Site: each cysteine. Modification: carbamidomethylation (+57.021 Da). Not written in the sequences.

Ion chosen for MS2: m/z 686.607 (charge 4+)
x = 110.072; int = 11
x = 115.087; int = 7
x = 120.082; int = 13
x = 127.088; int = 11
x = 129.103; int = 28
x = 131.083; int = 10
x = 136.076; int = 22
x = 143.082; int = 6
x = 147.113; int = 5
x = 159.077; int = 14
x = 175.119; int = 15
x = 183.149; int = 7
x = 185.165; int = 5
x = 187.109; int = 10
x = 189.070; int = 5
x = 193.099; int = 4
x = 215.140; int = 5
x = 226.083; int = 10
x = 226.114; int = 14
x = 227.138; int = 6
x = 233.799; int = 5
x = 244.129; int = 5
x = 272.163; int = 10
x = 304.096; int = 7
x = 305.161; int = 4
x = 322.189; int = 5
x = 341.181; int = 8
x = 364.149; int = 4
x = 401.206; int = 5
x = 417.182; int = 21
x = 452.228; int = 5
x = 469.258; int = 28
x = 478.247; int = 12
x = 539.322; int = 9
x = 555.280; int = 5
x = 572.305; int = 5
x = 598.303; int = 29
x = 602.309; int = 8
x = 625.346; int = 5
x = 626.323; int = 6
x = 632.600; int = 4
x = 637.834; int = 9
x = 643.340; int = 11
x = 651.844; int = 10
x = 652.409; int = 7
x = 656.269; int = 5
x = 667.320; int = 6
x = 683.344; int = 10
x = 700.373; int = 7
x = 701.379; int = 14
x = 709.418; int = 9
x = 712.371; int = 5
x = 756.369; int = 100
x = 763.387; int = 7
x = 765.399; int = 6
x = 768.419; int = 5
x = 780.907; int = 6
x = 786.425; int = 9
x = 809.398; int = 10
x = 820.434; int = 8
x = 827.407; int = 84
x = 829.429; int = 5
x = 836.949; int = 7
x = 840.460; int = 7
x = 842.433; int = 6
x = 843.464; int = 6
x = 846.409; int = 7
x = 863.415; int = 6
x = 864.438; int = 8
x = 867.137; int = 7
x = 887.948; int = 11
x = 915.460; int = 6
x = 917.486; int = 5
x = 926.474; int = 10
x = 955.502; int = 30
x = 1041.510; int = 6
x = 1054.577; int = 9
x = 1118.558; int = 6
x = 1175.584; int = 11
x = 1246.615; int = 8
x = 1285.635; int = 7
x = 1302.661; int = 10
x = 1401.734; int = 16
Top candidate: SAIEK[Carbamyl]AGYPDKVVIGMDVAASEFFR, 0.80
Precursor neutral mass: 2742.399 Da
Explained peaks: {"internal-AA-CO": 115.087, "imm(F)": 120.082, "a2+": 131.083, "imm(Y)": 136.076, "internal-AA": 143.082, "b2+": 159.077, "y1+": 175.119, "internal-GM": 189.070, "internal-DK": 244.129, "b3+": 272.163, "internal-GMD": 304.096, "y2-NH3+": 305.161, "y2+": 322.189, "internal-PDK": 341.181, "b4+": 401.206, "internal-IGMD": 417.182, "y3-NH3+": 452.228, "y3+": 469.258, "internal-PDKVV": 539.322, "b5-NH3+": 555.280, "b5+": 572.305, "y4+": 598.303, "b11++": 602.309, "b6-NH3+": 626.323, "b6+": 643.340, "b12++": 651.844, "internal-PDKVVI": 652.409, "y5-H2O+": 667.320, "b7-NH3+": 683.344, "b7+": 700.373, "b13++": 701.379, "y13-H2O++": 712.371, "y6+": 756.369, "b15++": 786.425, "y7-H2O+": 809.398, "y7+": 827.407, "b8-NH3+": 846.409, "b8+": 863.415, "y8+": 926.474, "y9+": 1041.510, "b12-NH3+": 1285.635, "b12+": 1302.661, "b13+": 1401.734}

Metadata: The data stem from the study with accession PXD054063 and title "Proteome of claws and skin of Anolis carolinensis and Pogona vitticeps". The study's record names Anolis carolinensis and Pogona vitticeps. Conditions of this sample: material: back skin. For digestion, trypsin was used. The instrument in this experiment was Orbitrap Exploris 480; ions were fragmented by HCD.